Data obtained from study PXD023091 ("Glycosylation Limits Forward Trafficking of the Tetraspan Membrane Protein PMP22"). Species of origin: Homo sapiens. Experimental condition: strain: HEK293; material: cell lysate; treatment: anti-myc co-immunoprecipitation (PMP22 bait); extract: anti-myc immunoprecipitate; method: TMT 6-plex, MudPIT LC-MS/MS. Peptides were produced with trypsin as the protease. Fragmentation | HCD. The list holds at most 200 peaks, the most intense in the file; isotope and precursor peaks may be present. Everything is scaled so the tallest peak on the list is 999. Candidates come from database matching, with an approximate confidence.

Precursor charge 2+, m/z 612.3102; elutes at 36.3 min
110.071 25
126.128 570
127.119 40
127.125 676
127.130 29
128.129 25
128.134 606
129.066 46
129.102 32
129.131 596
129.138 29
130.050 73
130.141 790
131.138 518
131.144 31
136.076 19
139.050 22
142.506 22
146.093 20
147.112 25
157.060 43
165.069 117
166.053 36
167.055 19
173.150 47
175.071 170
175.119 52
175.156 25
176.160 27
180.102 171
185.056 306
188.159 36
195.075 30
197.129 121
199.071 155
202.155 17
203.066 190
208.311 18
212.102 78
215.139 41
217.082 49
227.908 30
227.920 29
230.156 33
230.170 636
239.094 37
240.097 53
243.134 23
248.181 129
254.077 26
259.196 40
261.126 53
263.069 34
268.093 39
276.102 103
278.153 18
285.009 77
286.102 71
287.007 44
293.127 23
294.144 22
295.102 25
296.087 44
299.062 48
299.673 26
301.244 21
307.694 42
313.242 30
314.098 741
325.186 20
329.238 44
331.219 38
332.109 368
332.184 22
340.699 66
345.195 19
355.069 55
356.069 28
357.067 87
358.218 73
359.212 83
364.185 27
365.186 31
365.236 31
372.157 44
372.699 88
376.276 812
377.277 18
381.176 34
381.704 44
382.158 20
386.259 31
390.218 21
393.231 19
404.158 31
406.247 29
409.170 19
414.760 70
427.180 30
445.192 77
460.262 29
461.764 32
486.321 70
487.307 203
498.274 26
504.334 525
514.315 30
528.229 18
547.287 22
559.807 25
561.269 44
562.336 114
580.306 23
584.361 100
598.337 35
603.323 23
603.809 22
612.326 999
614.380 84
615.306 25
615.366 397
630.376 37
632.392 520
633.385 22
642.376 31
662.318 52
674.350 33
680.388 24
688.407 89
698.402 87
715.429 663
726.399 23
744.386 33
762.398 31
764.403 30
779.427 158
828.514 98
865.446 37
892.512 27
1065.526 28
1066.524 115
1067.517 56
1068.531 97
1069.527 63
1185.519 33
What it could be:
* DSEIM[Oxidation]QQK[TMT6plex] (99%)
PTMs: oxidation on M5 and a TMT 6/10/11-plex tag on K8 | Formula: C47[13C]4H87N12[15N]O19S | Calculated monoisotopic mass: 1222.6066 Da | Precursor error: -0.7 ppm | Explained intensity: 66% | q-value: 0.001 | Protein match: Small EDRK-rich factor 2 (SERF2, P84101) | Protein's organism: Homo sapiens | Precursor neutral mass: 1222.606 Da | Order not fixed by the main ion series: D1-S2
Matched peaks: 376.28 is y1+ | 130.14 is tag reporter | 314.10 is b3-H2O+ | 127.13 is tag reporter | 715.43 is y4-CH4SO+ | 230.17 is tag ion | 128.13 is tag reporter | 129.13 is tag reporter | 126.13 is tag reporter | 504.33 is y2+ | 632.39 is y3+ | 131.14 is tag reporter | 615.37 is y3-NH3+ | 332.11 is b3+ | 185.06 is b2-H2O+ | 487.31 is y2-NH3+ | 203.07 is b2+ | 175.07 is a2+ | 779.43 is y4+ | 199.07 is int SE-H2O | 276.10 is int M[Oxidation]Q | 828.51 is y5-CH4SO+ | 614.38 is y3-H2O+ | 445.19 is b4+ | 358.22 is y4-CH4SO++ | 486.32 is y2-H2O+ | 261.13 is int IM[Oxidation] | 217.08 is int SE | 381.70 is y4-NH3++ | 215.14 is int EI-CO | 127.12 is tag reporter | 762.40 is y4-NH3+ | 131.14 is tag reporter | 404.16 is int M[Oxidation]QQ | 427.18 is b4-H2O+ | 129.14 is tag reporter | 127.13 is tag reporter | 892.51 is y5+ | 128.13 is tag reporter | 243.13 is int EI | 390.22 is y4++ | 377.28 is y1+ isotope | 528.23 is b5-CH4SO+